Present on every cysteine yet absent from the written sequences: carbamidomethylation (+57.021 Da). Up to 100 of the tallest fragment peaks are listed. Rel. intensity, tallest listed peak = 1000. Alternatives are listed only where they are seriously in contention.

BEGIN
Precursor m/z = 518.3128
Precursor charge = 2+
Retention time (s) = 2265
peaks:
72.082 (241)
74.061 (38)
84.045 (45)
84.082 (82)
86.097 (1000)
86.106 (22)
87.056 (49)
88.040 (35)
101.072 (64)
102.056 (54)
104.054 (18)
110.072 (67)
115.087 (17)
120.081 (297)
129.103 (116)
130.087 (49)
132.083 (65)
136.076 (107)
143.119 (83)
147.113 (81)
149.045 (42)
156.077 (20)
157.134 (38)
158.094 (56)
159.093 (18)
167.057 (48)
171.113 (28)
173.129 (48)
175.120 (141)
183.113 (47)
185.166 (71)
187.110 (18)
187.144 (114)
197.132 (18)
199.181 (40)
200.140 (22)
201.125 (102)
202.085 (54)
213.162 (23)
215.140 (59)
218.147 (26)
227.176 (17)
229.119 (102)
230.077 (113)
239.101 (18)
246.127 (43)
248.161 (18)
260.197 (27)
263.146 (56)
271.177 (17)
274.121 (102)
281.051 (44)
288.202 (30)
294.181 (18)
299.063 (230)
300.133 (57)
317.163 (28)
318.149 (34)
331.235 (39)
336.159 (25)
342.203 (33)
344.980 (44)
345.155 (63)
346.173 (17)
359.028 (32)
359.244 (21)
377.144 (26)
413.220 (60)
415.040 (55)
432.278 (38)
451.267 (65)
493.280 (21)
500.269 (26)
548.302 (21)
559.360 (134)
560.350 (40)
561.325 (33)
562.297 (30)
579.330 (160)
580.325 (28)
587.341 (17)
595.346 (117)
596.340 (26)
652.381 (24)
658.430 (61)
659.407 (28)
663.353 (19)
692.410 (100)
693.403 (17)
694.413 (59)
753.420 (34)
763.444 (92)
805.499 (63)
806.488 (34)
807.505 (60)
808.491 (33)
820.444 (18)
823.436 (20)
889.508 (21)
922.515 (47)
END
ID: LDLVYTALK
Probability: 0.99
Next best: none in contention
Modifications: none
Molecular formula: C49H82N10O14
Theoretical neutral mass: 1034.6012 Da
Precursor error: +9.5 ppm
Matched intensity: 37%
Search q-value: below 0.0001
Species: Homo sapiens
Stretches of unproven order: none
Peak identities: imm(L/I) 86.097, imm(V) 72.082, y5 595.346, y1-H2O 129.103, imm(Y) 136.076, a2 201.125, b2 229.119, imm(K-NH3) 84.082, y1 147.113, y7 807.505, y6 694.413, y1-NH3 130.087, y8 922.515, y3 331.235, imm(T) 74.061, y4 432.278, imm(D) 88.040, b3 342.203, y2 260.197, b8 889.508

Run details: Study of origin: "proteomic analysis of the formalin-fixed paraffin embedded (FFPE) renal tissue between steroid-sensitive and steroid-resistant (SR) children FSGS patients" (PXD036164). The material is from Homo sapiens. Recorded for this sample: material: kidney biopsy, formalin-fixed paraffin-embedded; clinical group: focal segmental glomerulosclerosis (children). Digested with trypsin. Spectra from Q Exactive HF, fragmentation method HCD.